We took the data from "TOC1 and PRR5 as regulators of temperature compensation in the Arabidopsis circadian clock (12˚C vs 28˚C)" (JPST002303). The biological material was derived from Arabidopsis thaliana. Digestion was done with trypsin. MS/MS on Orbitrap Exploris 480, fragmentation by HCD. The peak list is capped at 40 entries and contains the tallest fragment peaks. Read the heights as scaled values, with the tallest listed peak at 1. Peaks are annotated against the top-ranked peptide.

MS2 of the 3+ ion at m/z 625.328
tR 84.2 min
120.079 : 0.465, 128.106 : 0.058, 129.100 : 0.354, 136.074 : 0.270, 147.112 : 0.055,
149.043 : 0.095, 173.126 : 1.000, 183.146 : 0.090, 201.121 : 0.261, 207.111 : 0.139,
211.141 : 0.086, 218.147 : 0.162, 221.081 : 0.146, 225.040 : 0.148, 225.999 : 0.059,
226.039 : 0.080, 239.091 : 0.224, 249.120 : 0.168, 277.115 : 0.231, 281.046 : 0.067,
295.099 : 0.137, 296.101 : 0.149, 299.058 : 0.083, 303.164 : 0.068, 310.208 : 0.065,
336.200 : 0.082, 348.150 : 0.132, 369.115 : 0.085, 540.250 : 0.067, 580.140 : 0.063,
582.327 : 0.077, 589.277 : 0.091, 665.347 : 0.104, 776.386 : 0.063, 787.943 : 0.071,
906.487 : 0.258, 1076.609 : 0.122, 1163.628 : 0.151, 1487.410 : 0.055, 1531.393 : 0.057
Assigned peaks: 147.112 (y1 +K), 218.147 (y2 +A), 665.347 (y6), 906.487 (y8 +LQ), 1076.609 (y10 +GI), 1163.628 (y11 +S), 582.327 (y11^2+), 201.121 (b2 +SI), 129.100 (y1-18), 776.386 (y7-17), 173.126 (a2), 249.120 (internal FE-28), 277.115 (internal FE), 348.150 (internal FEA), 120.079 (imm(F)), 136.074 (imm(Y))
Proposed peptide: SIFEAYSGILQGFKDAK
Estimated probability: 90%
Molecular formula: C87H132N20O26 | Bond coverage: 7 of 16 | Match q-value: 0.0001 | Residues whose order the peaks leave open: S1-I2, F3-Y6, G8-I9, L10-Q11, G12-D15